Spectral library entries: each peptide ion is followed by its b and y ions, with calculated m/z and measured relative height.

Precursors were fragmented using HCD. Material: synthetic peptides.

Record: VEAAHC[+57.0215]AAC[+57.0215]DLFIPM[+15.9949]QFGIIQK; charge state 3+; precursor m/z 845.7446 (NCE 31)
1458.650/1600 b13
1345.566/4299 b12
1337.729/500 y11
1198.498/5200 b11
1190.660/800 y10
1085.414/6000 b10
1077.576/9999 y9
980.523/600 y8
970.387/1000 b9
833.488/1400 y7
810.356/2099 b8
705.429/1400 y6
673.287/400 b12++
668.282/1200 b6
599.753/1100 b11++
595.834/900 y10++
558.361/1200 y5
543.211/5698 b10++
539.292/7597 y9++
508.251/800 b5
501.340/400 y4
485.697/500 b9++
405.682/400 b8++
388.255/1300 y3
300.155/300 b3
275.171/1000 y2
229.118/1500 b2
147.113/1300 y1

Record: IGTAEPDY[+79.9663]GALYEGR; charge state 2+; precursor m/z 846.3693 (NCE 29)
1420.578/300 y12
1349.541/600 y11
1331.556/1000 b12
1220.498/9999 y10
1123.446/600 y9
1055.408/100 b10
1008.419/900 y8
765.389/900 y7
708.367/300 y6
675.274/200 y11++
637.330/600 y5
610.753/6699 y10++
524.246/1200 y4
472.240/700 b5
383.198/200 y7++
361.183/600 y3
343.198/400 b4
272.160/700 b3
232.140/800 y2
175.119/100 y1
171.113/200 b2

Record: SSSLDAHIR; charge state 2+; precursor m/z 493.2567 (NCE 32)
898.474/600 y8
811.442/5200 y7
724.410/2900 y6
611.326/9999 y5
496.299/5297 y4
449.741/1300 y8++
425.262/1500 y3
406.225/2199 y7++
362.709/900 y6++
306.167/1100 y5++
288.203/900 y2
262.103/600 b3
175.119/1300 y1
175.071/1899 b2

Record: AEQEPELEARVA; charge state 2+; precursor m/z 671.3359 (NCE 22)
1153.548/241 b10
1141.585/602 y10
1013.526/1806 y9
997.447/241 b9
926.410/482 b8
884.484/9999 y8
797.368/482 b7
787.431/241 y7
684.284/241 b6
658.388/482 y6
635.817/241 y11++
626.812/1445 b11++
577.278/843 b10++
571.296/3012 y10++
545.304/843 y5
507.267/120 y9++
458.188/4458 b4
442.745/843 y8++
416.262/964 y4
345.224/482 y3
329.146/1927 b3
201.087/843 b2
189.123/241 y2

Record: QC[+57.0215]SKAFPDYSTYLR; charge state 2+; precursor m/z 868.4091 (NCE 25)
1447.722/1400 y12
1360.690/400 y11
1232.595/4099 y10
1161.557/5000 y9
1014.489/9999 y8
934.409/500 b8
804.380/900 y13++
802.409/2400 y6
724.364/800 y12++
722.329/2099 b6
680.848/500 y11++
639.346/500 y5
575.261/1000 b5
504.223/400 b4
376.129/600 b3
289.096/1500 b2
175.119/600 y1

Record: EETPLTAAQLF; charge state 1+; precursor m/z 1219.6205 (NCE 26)
1054.542/9999 b10
961.535/1700 y9
941.457/7499 b9
860.488/7001 y8
813.399/7499 b8
742.362/6601 b7
671.325/2700 b6
650.351/1999 y6
570.277/1300 b5
549.303/500 y5
478.266/400 y4
457.193/200 b4
407.229/600 y3
360.140/600 b3
279.170/200 y2
166.086/200 y1

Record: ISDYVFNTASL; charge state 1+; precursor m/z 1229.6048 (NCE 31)
940.441/1800 b8
839.393/900 b7
725.350/2400 b6
652.330/1800 y6
578.282/5698 b5
479.214/6699 b4
391.219/1200 y4
316.150/9999 b3
290.171/900 y3
219.134/1100 y2
201.123/1600 b2

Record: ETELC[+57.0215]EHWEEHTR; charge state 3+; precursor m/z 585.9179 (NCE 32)
1283.522/200 y9
1123.492/500 y8
994.449/1300 y7
857.390/4199 y6
813.852/900 y12++
763.328/3000 y11++
698.807/6401 y10++
671.311/2500 y5
642.265/9999 y9++
633.255/1100 b5
562.249/1500 y8++
542.268/2099 y4
497.728/3899 y7++
429.199/400 y6++
413.226/1700 y3
360.140/200 b3
276.167/900 y2
271.638/100 y4++
231.098/800 b2
207.116/200 y3++
175.119/800 y1

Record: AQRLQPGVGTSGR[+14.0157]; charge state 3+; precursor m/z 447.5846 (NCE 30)
907.511/100 b9
850.489/300 b8
751.421/1999 b7
744.400/2700 y8
647.347/2300 y7
635.355/300 y12++
597.347/5000 b5
590.326/2199 y6
571.325/700 y11++
491.257/9999 y5
469.288/1000 b4
434.236/1200 y4
425.748/600 b8++
376.214/1899 b7++
372.704/1700 y8++
356.204/900 b3
347.703/300 b6++
333.188/1300 y3
299.177/700 b5++
246.156/300 y2
235.148/200 b4++
200.103/300 b2
189.135/400 y1

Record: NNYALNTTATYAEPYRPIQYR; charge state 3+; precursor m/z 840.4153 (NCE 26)
1146.076/3899 y19++
1064.545/9701 y18++
1029.026/8398 y17++
972.484/9999 y16++
915.463/3798 y15++
864.939/3200 y14++
814.415/1999 y13++
791.368/200 b7
778.896/1100 y12++
728.373/600 y11++
690.321/200 b6
676.378/200 y5
646.841/400 y10++
576.278/700 b5
546.801/800 y8++
463.194/2400 b4
392.156/5000 b3
229.093/5200 b2
175.119/200 y1

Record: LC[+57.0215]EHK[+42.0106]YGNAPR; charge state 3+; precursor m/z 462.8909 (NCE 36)
984.501/1400 y8
847.442/6498 y7
677.337/9999 y6
637.291/1600 y10++
558.251/200 b9++
540.224/300 b4
514.273/7797 y5
492.754/2600 y8++
457.252/1800 y4
343.209/1600 y3
274.122/400 b2
272.172/2800 y2
175.119/2199 y1

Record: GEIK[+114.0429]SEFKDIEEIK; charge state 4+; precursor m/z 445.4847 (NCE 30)
1021.556/600 y8
874.488/1300 y7
746.393/6401 y6
740.388/1600 y11++
631.366/3000 y5
619.319/9999 y10++
575.803/700 y9++
531.622/2099 y12+++
518.282/3300 y4
517.269/600 b8++
511.282/6201 y8++
493.928/500 y11+++
437.748/1800 y7++
389.239/1899 y3
300.155/1400 b3
271.650/700 b4++
260.197/6601 y2
187.071/6899 b2
147.113/7797 y1

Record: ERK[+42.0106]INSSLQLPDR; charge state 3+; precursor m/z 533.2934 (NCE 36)
1098.590/1200 b9
1029.532/300 y9
970.532/1899 b8
915.489/1100 y8
857.448/4499 b7
828.457/1600 y7
770.416/1100 b6
741.425/4099 y6
683.383/3000 b5
628.341/9999 y5
569.341/2400 b4
500.283/7099 y4
456.257/900 b3
387.199/9999 y3
385.711/500 b6++
342.195/800 b5++
290.146/600 y2
286.151/300 b2
194.103/1200 y3++
175.119/5000 y1